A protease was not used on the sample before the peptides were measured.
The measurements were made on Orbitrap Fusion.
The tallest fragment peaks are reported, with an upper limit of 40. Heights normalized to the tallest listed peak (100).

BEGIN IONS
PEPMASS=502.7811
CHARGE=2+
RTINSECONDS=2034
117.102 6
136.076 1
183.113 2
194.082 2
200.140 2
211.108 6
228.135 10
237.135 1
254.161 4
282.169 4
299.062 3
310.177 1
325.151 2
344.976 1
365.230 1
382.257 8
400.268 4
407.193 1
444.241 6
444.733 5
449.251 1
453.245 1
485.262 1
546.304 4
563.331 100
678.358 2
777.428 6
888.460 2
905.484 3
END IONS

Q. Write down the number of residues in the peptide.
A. The peptide has 8 residues.

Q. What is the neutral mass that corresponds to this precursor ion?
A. M = (m/z − 1.00728) × 2 = 1003.548 Da.

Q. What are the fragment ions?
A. 136.076: Y immonium; 200.140: a2; 211.108: b2-NH3; 228.135: b2; 254.161: internal PR; 282.169: y4++; 310.177: y2; 382.257: internal PRK; 444.241: y7-H2O++; 444.733: y7-NH3++; 449.251: y3-NH3; 453.245: y7++; 546.304: y4-NH3; 563.331: y4; 678.358: y5; 777.428: y6; 888.460: y7-NH3; 905.484: y7

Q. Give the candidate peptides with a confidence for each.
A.
- VQVDPRKY, near certain

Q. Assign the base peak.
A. The signal at m/z 563.331 is annotated y4: the last 4 residues (PRKY), charge 1+.

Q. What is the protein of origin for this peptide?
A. Mitogen-activated protein kinase 6 (MAPK6, Q16659), residues 394 to 401.

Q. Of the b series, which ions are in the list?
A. b2.

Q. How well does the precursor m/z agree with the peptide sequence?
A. With a calculated m/z of 502.7798, the error comes to +2.6 ppm.